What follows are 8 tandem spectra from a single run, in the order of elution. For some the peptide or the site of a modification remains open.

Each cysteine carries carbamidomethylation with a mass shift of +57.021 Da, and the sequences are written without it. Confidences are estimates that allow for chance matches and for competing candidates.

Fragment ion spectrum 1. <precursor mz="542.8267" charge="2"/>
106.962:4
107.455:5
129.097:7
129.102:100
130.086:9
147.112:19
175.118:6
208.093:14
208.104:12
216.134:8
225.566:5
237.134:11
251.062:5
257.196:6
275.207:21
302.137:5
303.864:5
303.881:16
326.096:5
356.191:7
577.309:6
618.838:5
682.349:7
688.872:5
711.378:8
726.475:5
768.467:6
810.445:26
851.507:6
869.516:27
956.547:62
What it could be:
#1 KSTGSIHVKK [near certain, 99%]
Chemical formula: C47H85N15O14
Precursor error: -1.1 ppm
Annotated peaks: y1-H2O (129.102), y1-NH3 (130.086), y1 (147.112), b2 (216.134), int. HV (237.134), y2-H2O (257.196), y2 (275.207), b7++ (356.191), b7 (711.378), y7 (768.467), b8 (810.445), y8-H2O (851.507), y8 (869.516), y9 (956.547)

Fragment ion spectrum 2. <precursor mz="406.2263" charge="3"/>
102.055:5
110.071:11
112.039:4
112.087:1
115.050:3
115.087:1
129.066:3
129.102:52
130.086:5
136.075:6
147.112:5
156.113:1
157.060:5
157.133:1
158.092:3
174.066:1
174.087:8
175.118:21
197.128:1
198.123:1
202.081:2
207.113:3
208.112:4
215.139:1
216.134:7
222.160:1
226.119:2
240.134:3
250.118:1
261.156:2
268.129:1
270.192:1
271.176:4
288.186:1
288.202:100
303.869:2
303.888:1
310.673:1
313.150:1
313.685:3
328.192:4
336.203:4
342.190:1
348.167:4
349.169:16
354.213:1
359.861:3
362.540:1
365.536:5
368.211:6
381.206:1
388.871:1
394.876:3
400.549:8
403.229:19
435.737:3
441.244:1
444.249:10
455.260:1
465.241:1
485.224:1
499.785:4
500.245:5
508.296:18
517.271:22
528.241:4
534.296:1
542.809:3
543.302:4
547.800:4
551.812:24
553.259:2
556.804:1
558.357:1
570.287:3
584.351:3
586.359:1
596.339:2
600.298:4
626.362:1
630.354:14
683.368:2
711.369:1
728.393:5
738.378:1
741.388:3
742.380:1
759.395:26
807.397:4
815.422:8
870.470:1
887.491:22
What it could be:
#1 NSKKELNDIR [near certain, 99%]
Chemical formula: C50H89N17O18
Precursor error: -0.1 ppm
Annotated peaks: imm E (102.055), imm R-NH3 (112.087), y1-NH3 (158.092), a2 (174.087), y1 (175.118), int. SK-H2O (198.123), b2 (202.081), int. SK (216.134), y2-H2O (270.192), y2-NH3 (271.176), y2 (288.202), b3-NH3 (313.150), b6-NH3++ (342.190), y9+++ (368.211), precursor-NH3+++ (400.549), y3 (403.229), y7-NH3++ (435.737), b4-NH3 (441.244), y7++ (444.249), b8++ (465.241), y8-NH3++ (499.785), y4-NH3 (500.245), y8++ (508.296), y4 (517.271), y9-H2O++ (542.809), y9-NH3++ (543.302), y9++ (551.812), b5-NH3 (570.287), y5 (630.354), b6-NH3 (683.368), y6-H2O (741.388), y6 (759.395), y7-NH3 (870.470), y7 (887.491)

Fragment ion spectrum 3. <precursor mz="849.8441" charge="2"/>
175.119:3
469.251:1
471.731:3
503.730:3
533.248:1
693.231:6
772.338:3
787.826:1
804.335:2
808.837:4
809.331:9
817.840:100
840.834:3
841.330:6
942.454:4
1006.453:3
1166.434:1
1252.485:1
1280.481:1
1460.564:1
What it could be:
#1 KCCEDGMRENPM[Oxidation]R [very likely, 90%]
Chemical formula: C63H107N23O24S4
Precursor error: -0.3 ppm
Annotated peaks: y1 (175.119), y4-CH4SO (469.251), y8-CH4SO++ (471.731), y8++ (503.730), y4 (533.248), b5 (693.231), precursor-CH4SO++ (817.840), precursor-H2O++ (840.834), precursor-NH3++ (841.330), y8-CH4SO (942.454), y8 (1006.453), b9 (1166.434), a10 (1252.485), b10 (1280.481), b12-CH4SO (1460.564)

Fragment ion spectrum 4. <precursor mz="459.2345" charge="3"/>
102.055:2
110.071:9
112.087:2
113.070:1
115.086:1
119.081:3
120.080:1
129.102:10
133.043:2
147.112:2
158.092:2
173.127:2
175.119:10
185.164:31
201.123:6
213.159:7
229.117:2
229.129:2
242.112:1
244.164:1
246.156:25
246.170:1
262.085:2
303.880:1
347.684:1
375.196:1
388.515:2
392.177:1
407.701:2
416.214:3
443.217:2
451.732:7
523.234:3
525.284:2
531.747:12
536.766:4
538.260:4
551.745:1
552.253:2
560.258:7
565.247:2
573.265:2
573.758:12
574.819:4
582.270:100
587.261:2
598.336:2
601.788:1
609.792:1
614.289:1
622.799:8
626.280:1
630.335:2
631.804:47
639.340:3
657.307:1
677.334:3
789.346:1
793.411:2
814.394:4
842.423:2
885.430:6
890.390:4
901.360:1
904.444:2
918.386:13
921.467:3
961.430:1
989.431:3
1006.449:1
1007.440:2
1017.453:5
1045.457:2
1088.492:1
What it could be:
#1 IVTCAHRYEAR [near certain, 99%]
Chemical formula: C58H94N20O17S
Precursor error: -0.7 ppm
Annotated peaks: imm E (102.055), imm H (110.071), imm R-NH3 (112.087), imm C(cam) (133.043), y1-NH3 (158.092), int. VT-CO (173.127), y1 (175.119), a2 (185.164), int. VT (201.123), b2 (213.159), y2-NH3 (229.129), y2 (246.156), int. TC (262.085), y5++ (347.684), y3 (375.196), y9+++ (388.515), y6-NH3++ (407.701), y6++ (416.214), y7-NH3++ (443.217), y7++ (451.732), y8-NH3++ (523.234), y8++ (531.747), y4 (538.260), y9-H2O++ (573.265), y9-NH3++ (573.758), y9++ (582.270), y10-H2O++ (622.799), y10++ (631.804), y5-NH3 (677.334), y6-NH3 (814.394), y7-NH3 (885.430), y8-NH3 (1045.457)

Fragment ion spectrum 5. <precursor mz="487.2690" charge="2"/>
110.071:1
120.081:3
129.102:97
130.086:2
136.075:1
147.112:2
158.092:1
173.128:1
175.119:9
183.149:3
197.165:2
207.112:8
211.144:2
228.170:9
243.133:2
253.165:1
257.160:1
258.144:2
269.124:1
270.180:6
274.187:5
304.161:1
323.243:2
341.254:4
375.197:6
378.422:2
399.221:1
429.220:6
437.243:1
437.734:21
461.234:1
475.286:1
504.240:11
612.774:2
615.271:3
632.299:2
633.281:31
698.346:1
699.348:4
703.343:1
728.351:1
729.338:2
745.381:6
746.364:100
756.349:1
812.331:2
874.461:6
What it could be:
#1 KVLEAEER [likely, 75%]
Annotated peaks: y1-NH3 (158.092), y1 (175.119), b2-NH3 (211.144), b2 (228.170), int. LE (243.133), y2 (304.161), b3-H2O (323.243), b3 (341.254), y4 (504.240), y5-H2O (615.271), y5 (633.281), y6-H2O (728.351), y6-NH3 (729.338), y6 (746.364)

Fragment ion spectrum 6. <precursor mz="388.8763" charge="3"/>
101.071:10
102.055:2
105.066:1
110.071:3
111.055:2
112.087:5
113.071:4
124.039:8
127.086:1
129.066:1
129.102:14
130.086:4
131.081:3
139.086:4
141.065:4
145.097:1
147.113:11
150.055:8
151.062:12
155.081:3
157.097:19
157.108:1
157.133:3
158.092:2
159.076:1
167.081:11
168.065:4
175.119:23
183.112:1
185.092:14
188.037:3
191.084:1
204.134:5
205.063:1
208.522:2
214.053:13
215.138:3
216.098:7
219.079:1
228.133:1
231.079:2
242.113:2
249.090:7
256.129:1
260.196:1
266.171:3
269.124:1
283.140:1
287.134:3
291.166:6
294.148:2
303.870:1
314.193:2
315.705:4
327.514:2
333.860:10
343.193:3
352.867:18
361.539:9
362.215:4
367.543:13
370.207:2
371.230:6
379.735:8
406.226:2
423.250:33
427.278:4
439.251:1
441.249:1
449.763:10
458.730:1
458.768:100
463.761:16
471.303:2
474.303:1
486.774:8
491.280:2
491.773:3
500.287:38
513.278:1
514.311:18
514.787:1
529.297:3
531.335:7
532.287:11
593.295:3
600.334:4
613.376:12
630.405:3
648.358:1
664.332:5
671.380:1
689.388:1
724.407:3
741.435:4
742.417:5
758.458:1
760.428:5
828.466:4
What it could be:
#1 TM[Oxidation]ASQVSIRR [near certain, 99%]
Chemical formula: C46H85N17O16S
Precursor error: -0.9 ppm
Annotated peaks: imm Q (101.071), imm R-NH3 (112.087), y1-H2O (157.108), y1-NH3 (158.092), y1 (175.119), b2-CH4SO (185.092), b2-H2O (231.079), b2 (249.090), b3-CH4SO (256.129), y4++ (266.171), int. ASQ-H2O (269.124), int. ASQ (287.134), y2-NH3 (314.193), y5++ (315.705), precursor-CH4SO+++ (367.543), y6++ (379.735), y7++ (423.250), y3-NH3 (427.278), y8-H2O++ (449.763), y8++ (458.768), y9-CH4SO++ (500.287), y4-NH3 (514.311), y4 (531.335), y9++ (532.287), y5-NH3 (613.376), y5 (630.405), y6-NH3 (741.435), y6 (758.458), y7-NH3 (828.466)

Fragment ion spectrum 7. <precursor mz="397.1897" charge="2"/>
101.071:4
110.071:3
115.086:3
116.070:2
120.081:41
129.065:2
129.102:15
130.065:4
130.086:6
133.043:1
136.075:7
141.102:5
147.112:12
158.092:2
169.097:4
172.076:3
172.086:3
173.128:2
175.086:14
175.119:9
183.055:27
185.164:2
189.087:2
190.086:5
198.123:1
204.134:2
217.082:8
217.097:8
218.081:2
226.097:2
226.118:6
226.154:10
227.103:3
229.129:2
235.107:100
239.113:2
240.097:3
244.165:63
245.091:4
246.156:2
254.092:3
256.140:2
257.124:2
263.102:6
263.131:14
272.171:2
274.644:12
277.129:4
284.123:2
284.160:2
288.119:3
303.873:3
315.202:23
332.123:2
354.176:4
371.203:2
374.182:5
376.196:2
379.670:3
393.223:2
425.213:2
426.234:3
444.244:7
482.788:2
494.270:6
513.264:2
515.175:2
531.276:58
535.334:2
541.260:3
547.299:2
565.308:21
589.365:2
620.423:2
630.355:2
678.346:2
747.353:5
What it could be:
#1 DFSEAPK [near certain, 99%]
Chemical formula: C35H52N8O13
Precursor error: -0.7 ppm
Annotated peaks: imm F (120.081), y1-H2O (129.102), y1-NH3 (130.086), int. AP-CO (141.102), y1 (147.112), int. AP (169.097), int. SE-CO (189.087), int. SE (217.082), y2-H2O (226.154), a2 (235.107), y2 (244.165), b2-H2O (245.091), b2 (263.102), int. SEA (288.119), y3 (315.202), b3-H2O (332.123), y4-H2O (426.234), y4 (444.244), y5-H2O (513.264), y5 (531.276), y6 (678.346)

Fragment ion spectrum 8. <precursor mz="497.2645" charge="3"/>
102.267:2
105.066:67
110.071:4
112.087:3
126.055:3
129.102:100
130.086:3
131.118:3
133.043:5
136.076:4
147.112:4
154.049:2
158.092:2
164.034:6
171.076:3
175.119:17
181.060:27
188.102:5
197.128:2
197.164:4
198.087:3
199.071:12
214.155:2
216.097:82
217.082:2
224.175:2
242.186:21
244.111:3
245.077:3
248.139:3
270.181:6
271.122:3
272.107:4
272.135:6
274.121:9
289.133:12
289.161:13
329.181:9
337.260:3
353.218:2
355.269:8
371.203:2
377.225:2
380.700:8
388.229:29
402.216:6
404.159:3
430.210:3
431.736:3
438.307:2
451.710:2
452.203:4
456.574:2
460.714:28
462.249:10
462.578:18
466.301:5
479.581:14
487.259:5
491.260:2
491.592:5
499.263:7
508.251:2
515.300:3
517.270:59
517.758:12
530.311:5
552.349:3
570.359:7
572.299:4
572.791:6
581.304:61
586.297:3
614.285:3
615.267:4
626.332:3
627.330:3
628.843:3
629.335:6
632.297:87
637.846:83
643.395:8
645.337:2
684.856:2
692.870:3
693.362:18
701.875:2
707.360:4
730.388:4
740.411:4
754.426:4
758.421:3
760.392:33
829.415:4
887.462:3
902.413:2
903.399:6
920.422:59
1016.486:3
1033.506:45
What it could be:
#1 SQLKICKDEVNR [near certain, 99%]
Chemical formula: C61H108N20O21S
Precursor error: -0.1 ppm
Annotated peaks: imm R-NH3 (112.087), imm C(cam) (133.043), y1-NH3 (158.092), y1 (175.119), a2 (188.102), b2-H2O (198.087), b2-NH3 (199.071), b2 (216.097), int. DE-CO (217.082), int. LK (242.186), int. DE (245.077), y2-NH3 (272.135), int. IC (274.121), int. CK (289.133), y2 (289.161), b3 (329.181), int. LKI (355.269), y3-NH3 (371.203), y6++ (380.700), y3 (388.229), int. KIC (402.216), int. CKD (404.159), y7-H2O++ (451.710), y7-NH3++ (452.203), y7++ (460.714), b8++ (487.259), precursor-H2O+++ (491.260), precursor-NH3+++ (491.592), y4-H2O (499.263), y8-H2O++ (508.251), int. LKIC (515.300), y4 (517.270), int. KICK (530.311), b5-H2O (552.349), b5 (570.359), y9-H2O++ (572.299), y9-NH3++ (572.791), y9++ (581.304), y5-H2O (614.285), y5-NH3 (615.267), y10-H2O++ (628.843), y10-NH3++ (629.335), y5 (632.297), y10++ (637.846), y11-H2O++ (692.870), y11-NH3++ (693.362), y11++ (701.875), b6 (730.388), y6 (760.392), y7-H2O (902.413), y7-NH3 (903.399), y7 (920.422), y8-NH3 (1016.486), y8 (1033.506)

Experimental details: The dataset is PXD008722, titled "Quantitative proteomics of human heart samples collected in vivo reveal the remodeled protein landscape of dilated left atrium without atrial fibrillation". The biological material was derived from Homo sapiens. Sample conditions: material: right atrium biopsy; clinical group: mitral valve regurgitation; fraction: 12. Digested with trypsin. Which instrument and fragmentation? Q Exactive and HCD.